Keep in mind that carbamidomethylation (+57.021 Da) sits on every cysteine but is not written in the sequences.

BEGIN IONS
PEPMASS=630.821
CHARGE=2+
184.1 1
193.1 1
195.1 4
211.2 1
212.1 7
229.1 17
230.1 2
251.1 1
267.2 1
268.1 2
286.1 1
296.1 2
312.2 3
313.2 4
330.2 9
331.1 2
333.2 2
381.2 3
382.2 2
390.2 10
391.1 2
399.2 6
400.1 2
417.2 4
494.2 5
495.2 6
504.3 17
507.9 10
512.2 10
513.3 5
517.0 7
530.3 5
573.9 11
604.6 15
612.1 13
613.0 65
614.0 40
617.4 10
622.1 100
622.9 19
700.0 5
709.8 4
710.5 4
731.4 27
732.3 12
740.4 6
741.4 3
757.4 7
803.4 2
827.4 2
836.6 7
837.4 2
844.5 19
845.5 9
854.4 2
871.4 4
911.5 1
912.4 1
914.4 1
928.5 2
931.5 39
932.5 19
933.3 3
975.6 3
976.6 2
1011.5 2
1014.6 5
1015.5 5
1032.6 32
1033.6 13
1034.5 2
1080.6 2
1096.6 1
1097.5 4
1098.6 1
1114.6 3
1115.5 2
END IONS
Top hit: NNTSLNINGWK, 99%
Mods: none | Theoretical neutral mass: 1259.6258 Da | Bond coverage: 10 of 10 | Source protein: SWI/SNF global transcription activator complex subunit SWP82 (SWP82, P43554) | Measured neutral mass: 1259.627 Da | Order taken from the database: none
Labelled peaks: 333.2 = y2 +WK | 390.2 = y3 +G | 504.3 = y4 +N | 617.4 = y5 +I | 731.4 = y6 +N | 844.5 = y7 +L | 931.5 = y8 +S | 1032.6 = y9 +T | 517.0 = y9 2+ | 573.9 = y10 2+ +N | 229.1 = b2 +NN | 330.2 = b3 +T | 417.2 = b4 +S | 530.3 = b5 +L | 757.4 = b7 +NI | 871.4 = b8 +N | 928.5 = b9 +G | 1114.6 = b10 +W | 827.4 = y7-NH3 | 1014.6 = y9-H2O | 507.9 = y9-H2O 2+ | 212.1 = b2-NH3 | 312.2 = b3-H2O | 313.2 = b3-NH3 | 399.2 = b4-H2O | 512.2 = b5-H2O | 740.4 = b7-NH3 | 854.4 = b8-NH3 | 1097.5 = b10-NH3 | 622.1 = parent-H2O 2+ | 391.1 = y3 13C | 732.3 = y6 13C | 741.4 = b7-NH3 13C | 845.5 = y7 13C | 932.5 = y8 13C | 1033.6 = y9 13C | 1098.6 = b10-NH3 13C | 1115.5 = b10 13C

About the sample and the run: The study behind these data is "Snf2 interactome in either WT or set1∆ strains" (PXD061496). In terms of species, the sample is from Saccharomyces cerevisiae. Experimental condition: material: Snf2-GFP affinity purification; extract: GFP nanobody pull-down, in-gel trypsin digest. Digestion of the proteins employed trypsin. MS used: Orbitrap Fusion. Fragment m/z values are accurate only to about 0.5.